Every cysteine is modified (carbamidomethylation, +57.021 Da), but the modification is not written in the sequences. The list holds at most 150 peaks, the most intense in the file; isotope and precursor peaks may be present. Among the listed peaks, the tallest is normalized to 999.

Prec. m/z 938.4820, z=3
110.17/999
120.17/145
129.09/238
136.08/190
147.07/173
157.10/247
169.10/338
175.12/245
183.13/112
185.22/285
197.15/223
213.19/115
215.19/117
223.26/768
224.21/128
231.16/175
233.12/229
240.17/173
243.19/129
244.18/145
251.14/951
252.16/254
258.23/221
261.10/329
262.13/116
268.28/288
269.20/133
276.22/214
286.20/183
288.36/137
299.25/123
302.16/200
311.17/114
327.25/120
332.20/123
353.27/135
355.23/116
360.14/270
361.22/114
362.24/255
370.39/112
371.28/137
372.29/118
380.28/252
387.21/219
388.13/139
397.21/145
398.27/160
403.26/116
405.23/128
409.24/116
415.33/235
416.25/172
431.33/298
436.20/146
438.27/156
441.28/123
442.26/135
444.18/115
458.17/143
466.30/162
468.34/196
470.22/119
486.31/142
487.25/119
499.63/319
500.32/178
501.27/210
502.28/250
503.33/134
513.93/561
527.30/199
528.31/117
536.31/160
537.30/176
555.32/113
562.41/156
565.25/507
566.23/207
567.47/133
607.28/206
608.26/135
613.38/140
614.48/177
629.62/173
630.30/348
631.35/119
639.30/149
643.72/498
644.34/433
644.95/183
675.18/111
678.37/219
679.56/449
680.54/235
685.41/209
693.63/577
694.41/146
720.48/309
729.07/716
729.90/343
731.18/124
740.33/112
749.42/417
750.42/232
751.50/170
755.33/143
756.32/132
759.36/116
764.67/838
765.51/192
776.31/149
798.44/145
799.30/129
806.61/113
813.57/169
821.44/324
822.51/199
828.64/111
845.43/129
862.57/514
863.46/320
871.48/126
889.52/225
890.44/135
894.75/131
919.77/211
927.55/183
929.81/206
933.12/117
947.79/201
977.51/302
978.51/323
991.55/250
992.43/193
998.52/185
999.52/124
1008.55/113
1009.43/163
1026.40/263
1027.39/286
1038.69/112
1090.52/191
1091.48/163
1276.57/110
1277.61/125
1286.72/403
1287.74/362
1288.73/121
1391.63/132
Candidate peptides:
- HLEFFNTHPYVAAPVLGVTLAMEEK, confident, 99%
Mods: none
Elemental formula: C131H197N31O36S
Matched intensity: 39%
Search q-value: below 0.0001
Order not fixed by the main ion series: H1-L2, F5-T7, Y10-V11, P14-V15
Explained peaks: 110.17 immonium H, 251.14 b2, 764.67 y15^2 or b13^2, 223.26 a2, 729.07 b12^2, 693.63 b11^2, 513.93 b8^2, 862.57 b15^2, 643.72 y12^2 or b10^2, 679.56 y13^2, 1286.72 y12, 1287.74 y12 iso1, 821.44 y7, 720.48 y6, 977.51 y9, 1026.40 b8, 362.24 b3-H2O, 380.28 b3, 129.09 y1-H2O, 233.12 b2-H2O, 889.52 b7, 387.21 y3-H2O, 276.22 y2, 607.28 y5, 947.79 b17^2, 527.30 b4, 822.51 y7 iso1, 1090.52 y10, 136.08 immonium Y, 147.07 y1, 1009.43 b8-NH3, 1091.48 y10 iso1, 536.31 y4, 562.41 b9^2, 120.17 immonium F, 890.44 b7 iso1, 894.75 y17^2, 405.23 y3

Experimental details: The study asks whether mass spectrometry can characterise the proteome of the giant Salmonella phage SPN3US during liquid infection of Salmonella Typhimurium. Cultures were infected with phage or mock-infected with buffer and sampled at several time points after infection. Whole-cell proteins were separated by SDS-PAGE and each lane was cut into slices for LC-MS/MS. The sample: organism: Salmonella enterica serovar Typhimurium; material: cells; medium: M9CA medium with glucose. The digestion used trypsin. For these measurements the instrument was Orbitrap Fusion Lumos. Low-resolution MS/MS; allow 0.5 m/z on fragment masses.